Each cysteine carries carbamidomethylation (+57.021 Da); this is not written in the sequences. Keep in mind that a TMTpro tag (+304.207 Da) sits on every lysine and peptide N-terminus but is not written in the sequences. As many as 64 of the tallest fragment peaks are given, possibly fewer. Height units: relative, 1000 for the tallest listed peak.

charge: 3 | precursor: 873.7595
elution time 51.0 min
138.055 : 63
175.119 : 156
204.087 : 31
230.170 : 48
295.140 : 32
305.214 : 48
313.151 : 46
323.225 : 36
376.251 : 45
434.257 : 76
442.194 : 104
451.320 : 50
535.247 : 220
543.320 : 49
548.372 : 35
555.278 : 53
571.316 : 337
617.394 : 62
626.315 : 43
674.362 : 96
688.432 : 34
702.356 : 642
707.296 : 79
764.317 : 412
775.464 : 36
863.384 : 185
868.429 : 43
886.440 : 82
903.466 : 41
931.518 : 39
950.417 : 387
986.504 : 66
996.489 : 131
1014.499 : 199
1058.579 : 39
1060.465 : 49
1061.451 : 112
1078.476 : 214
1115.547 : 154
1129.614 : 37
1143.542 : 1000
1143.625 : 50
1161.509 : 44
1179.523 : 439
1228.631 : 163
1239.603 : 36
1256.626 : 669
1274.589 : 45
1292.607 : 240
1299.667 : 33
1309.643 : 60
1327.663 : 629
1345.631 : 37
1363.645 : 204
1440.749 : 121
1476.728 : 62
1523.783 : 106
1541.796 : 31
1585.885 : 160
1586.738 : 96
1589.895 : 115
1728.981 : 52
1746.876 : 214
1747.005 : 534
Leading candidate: EHMPSQELALTQSVGGDSSADR (prob. 0.99)
Chemical formula: C101[13C]7H176N30[15N]2O41S
Monoisotopic mass: 2618.2567 Da
Explained intensity: 81%
Precursor neutral mass: 2618.257 Da
Order taken from the database: P4-S5, G16-D17, S18-D21
Assigned peaks: 175.119 -> y1; 535.247 -> y5; 707.296 -> y7; 764.317 -> y8; 863.384 -> y9; 950.417 -> y10; 1078.476 -> y11; 1179.523 -> y12; 1292.607 -> y13; 1363.645 -> y14; 1476.728 -> y15; 434.257 -> b1; 571.316 -> b2; 702.356 -> b3; 886.440 -> b5; 1014.499 -> b6; 1143.542 -> b7; 1256.626 -> b8; 1327.663 -> b9; 1440.749 -> b10; 1541.796 -> b11; 1060.465 -> y11-H2O; 1061.451 -> y11-NH3; 1161.509 -> y12-H2O; 1274.589 -> y13-H2O; 1345.631 -> y14-H2O; 868.429 -> b5-H2O; 996.489 -> b6-H2O; 1239.603 -> b8-NH3; 1309.643 -> b9-H2O; 1523.783 -> b11-H2O; 543.320 -> a2; 674.362 -> a3; 986.504 -> a6; 1115.547 -> a7; 1228.631 -> a8; 1299.667 -> a9; 295.140 -> internal PSQ-H2O; 313.151 -> internal PSQ; 442.194 -> internal PSQE; 555.278 -> internal PSQEL; 626.315 -> internal PSQELA; 305.214 -> whole tag

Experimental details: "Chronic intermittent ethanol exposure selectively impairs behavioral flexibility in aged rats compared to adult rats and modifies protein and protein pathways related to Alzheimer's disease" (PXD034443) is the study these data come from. The biological source of the sample is Rattus norvegicus. Conditions of this sample: material: hippocampus; time: aged (70 weeks old at start); tmt mix: ethanol gavage and water gavage rats; fraction: 13. The peptides come from proteins digested with trypsin. Tandem mass spectra were obtained on Q Exactive HF.